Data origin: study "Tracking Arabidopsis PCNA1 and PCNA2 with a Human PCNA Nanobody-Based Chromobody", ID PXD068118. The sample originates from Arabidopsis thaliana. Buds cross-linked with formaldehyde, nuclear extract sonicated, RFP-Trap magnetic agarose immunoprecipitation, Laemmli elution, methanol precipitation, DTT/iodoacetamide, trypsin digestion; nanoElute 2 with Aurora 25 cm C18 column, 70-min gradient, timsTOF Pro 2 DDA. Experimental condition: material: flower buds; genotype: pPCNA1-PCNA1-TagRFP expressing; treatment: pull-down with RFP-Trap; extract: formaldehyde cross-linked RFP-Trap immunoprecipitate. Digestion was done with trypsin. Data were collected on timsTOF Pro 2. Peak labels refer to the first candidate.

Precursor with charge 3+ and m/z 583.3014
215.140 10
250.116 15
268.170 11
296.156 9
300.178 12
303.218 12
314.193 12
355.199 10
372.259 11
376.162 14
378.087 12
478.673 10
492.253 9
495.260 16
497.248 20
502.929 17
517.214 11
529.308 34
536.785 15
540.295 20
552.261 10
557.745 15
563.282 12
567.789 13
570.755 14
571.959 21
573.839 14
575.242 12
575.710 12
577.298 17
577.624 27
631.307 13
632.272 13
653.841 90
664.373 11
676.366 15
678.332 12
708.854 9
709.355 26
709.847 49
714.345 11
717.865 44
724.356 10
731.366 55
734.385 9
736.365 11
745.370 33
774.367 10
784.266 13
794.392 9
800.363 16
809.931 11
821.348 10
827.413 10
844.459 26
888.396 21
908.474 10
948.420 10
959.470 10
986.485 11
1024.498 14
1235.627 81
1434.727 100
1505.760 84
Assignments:
mz,ion
303.218,y2
529.308,y4
731.366,y6
844.459,y7
536.785,y9(2+)
1235.627,y10
653.841,y11(2+)
1434.727,y12
717.865,y12(2+)
1505.760,y13
809.931,y14(2+)
714.345,y6-17
827.413,y7-17
708.854,y12-18(2+)
709.355,y12-17(2+)
296.156,b3-18
495.260,b5-18
215.140,a2
577.298,parent-18(3+)
577.624,parent-17(3+)
355.199,PEK internal
Peptide matches:
1. ELAQAYEVLSDPEKR, probability 99%
Modifications: none | Monoisotopic mass: 1746.8788 Da | Bond coverage: 10 of 14 | Order not shown by the fragments: E7-V8, S10-D11, P12-E13, K14-R15